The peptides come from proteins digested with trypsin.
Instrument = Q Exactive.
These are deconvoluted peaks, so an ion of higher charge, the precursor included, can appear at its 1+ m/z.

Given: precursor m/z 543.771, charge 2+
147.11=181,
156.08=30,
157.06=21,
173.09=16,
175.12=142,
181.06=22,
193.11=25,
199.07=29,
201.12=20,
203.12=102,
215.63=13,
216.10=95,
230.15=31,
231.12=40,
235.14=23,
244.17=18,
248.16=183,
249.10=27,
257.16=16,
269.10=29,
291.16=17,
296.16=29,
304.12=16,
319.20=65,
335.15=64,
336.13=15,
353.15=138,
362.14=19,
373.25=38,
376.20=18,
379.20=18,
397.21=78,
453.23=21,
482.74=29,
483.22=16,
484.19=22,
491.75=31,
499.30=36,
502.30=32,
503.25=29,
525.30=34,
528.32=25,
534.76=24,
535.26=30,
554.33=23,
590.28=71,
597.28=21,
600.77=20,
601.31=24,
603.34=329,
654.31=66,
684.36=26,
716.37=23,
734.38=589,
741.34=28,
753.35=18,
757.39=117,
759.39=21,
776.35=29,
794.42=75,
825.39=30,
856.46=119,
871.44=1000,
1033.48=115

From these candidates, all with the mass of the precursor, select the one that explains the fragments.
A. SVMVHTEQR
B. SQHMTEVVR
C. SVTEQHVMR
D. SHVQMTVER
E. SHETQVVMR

(B)
b and y ions matched in the spectrum: 1 for A, 9 for B, 1 for C, 1 for D and 1 for E.

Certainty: 0.99
Peak annotations:
y1 175.12
b2-NH3 199.07
b2 216.10
y2-NH3 257.16
int. HM 269.10
b3-H2O 335.15
b3-NH3 336.13
b3 353.15
y3 373.25
b4 484.19
y4 502.30
precursor-H2O++ 534.76
precursor-NH3++ 535.26
y5 603.34
y6-H2O 716.37
y6 734.38
y7 871.44